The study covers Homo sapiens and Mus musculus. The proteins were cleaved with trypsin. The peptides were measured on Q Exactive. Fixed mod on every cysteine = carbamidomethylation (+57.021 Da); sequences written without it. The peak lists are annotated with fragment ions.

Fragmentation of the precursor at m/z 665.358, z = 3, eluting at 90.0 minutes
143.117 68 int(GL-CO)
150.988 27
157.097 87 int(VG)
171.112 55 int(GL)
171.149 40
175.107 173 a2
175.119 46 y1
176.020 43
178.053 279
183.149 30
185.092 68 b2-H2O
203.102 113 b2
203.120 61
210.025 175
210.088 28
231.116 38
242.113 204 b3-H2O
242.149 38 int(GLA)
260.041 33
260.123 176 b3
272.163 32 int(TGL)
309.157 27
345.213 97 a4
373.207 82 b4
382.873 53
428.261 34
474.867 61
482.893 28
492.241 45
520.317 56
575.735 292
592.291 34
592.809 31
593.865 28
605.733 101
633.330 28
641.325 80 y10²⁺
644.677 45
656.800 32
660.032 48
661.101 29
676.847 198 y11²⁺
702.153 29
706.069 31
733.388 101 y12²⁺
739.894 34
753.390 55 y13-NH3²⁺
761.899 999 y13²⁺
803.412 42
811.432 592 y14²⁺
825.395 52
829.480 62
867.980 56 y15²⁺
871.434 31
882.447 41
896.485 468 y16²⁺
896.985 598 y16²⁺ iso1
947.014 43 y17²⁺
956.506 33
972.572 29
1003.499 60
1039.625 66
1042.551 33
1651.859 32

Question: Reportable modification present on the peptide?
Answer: None to report.

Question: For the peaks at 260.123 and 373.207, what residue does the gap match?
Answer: Gap 113.084: leucine or isoleucine (L/I), residue mass 113.084.

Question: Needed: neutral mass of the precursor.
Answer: 1993.052 Da. Working: subtract the proton mass 1.00728 from the m/z, then multiply by 3.

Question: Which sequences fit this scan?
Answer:
1) TTGLVGLAVCNTPHERLR 99%

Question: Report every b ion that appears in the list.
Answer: b2, b3 and b4.

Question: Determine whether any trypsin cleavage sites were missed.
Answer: The missed-cleavage count is 1, with no cut after R16.

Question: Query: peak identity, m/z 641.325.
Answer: Peak at m/z 641.325, assigned y10²⁺: the last 10 residues (VCNTPHERLR), charge 2+.